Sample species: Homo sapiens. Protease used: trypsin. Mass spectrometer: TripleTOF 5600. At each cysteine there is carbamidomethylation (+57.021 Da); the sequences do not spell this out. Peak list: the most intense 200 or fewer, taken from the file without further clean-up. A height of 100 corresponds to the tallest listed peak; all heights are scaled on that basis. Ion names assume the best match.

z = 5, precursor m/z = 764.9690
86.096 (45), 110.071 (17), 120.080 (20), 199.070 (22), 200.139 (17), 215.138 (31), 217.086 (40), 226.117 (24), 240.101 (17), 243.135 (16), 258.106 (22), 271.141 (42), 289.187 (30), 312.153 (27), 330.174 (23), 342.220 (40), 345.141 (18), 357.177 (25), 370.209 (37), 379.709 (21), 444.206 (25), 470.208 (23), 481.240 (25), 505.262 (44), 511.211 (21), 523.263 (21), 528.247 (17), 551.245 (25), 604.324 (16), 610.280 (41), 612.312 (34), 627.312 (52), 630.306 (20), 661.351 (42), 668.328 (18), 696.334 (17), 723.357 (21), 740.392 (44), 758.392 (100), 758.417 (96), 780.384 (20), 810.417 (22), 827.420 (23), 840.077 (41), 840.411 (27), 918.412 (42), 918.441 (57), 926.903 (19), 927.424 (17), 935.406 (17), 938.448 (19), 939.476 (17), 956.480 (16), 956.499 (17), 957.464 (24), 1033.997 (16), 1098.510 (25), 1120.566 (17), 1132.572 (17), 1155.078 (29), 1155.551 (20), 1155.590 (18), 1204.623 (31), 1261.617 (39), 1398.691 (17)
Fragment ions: y3 +AAK at 289.187, y5 +TD at 505.262, y6 +V at 604.324, y7 +G at 661.351, y8 +P at 758.417, y8(2+) at 379.709, y9 +C at 918.441, y11 +TL at 1132.572, y12 +E at 1261.617, y13 +H at 1398.691, y17(2+) at 926.903, y19(2+) +TL at 1033.997, y20(2+) +E at 1098.510, b3 +VGN at 271.141, b4 +V at 370.209, b6 +QE at 627.312, b7 +L at 740.392, b8 +S at 827.420, b9 +E at 956.480, y2-H2O at 200.139, y17-NH3(2+) at 918.412, b5-NH3 at 481.240, b6-NH3 at 610.280, b7-NH3 at 723.357, b8-NH3 at 810.417, b9-H2O at 938.448, int(TL) at 215.138, int(EL) at 243.135, int(SEQ) at 345.141, int(VQE) at 357.177, imm(L/I) at 86.096, imm(H) at 110.071
Rank 1: VGNVQELSELSEQVLETLHDAMHETLCPGVTDAAK
Probability: 0.99
Modifications: only the fixed ones | Molecular formula: C161H262N44O59S2 | Monoisotopic mass: 3819.8295 Da | Error: -5.5 ppm | Explained intensity: 54% | Backbone bonds with an ion: 18 of 34 | Protein match: Collagen alpha-3(VI) chain (COL6A3, P12111) | Observed mass: 3819.809 Da